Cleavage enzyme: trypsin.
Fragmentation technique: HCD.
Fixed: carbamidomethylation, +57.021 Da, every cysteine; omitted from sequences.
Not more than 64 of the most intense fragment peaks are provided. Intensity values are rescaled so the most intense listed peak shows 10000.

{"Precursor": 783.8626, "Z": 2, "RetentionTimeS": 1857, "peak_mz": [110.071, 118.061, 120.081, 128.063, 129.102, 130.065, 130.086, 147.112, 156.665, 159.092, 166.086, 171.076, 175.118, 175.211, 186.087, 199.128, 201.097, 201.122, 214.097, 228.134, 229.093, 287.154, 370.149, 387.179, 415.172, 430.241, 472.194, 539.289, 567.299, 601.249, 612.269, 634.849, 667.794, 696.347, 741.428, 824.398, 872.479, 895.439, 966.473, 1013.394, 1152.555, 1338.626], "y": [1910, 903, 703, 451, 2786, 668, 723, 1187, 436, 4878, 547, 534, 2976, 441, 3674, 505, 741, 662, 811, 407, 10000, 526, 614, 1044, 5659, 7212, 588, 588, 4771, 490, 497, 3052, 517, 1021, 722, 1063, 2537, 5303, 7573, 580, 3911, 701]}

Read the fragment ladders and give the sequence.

Neutral mass 1565.711 Da (precursor m/z 783.8626, 2+).

Stepping through the y ions from the C-terminus, beginning from water plus a proton (19.018):
y1 175.118: +156.100 = R
y? 430.241: +255.123 = a gap, left open
y? 567.299: +137.058 = H
y? 696.347: +129.048 = E
y? 824.398: +128.051 = Q
y? 895.439: +71.041 = A
y? 966.473: +71.034 = A
y? 1152.555: +186.082 = W
y? 1338.626: +186.071 = W
From the final y ion to the whole peptide (MH+): 228.09 = perhaps D + L/I, or E + V, or M + P, or N + N (order unknown)

b series (read from the N-terminus; start 1.007, a proton):
b2 229.093: +228.086 = perhaps M + P, or N + N (order unknown)
b3 415.172: +186.079 = W
b4 601.249: +186.077 = W

Together the steps give {228.086}WWAAQEH{255.123}R, with each open stretch written as its mass.

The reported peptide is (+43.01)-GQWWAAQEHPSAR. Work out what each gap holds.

- (+43.01)-GQ: calculated 228.086, observed 228.086
- PSA: calculated 255.122, observed 255.123
Calculated mass 1565.712 Da; observed 1565.711 Da.

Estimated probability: 99%
Peaks accounted for:
b2: 229.093
y9: 966.473
y4: 430.241
b3: 415.172
y8: 895.439
imm(W): 159.092
y5: 567.299
y10: 1152.555
y1: 175.118
imm(H): 110.071
y7: 824.398
a3: 387.179
y6: 696.347
a2: 201.097
y11: 1338.626
b4: 601.249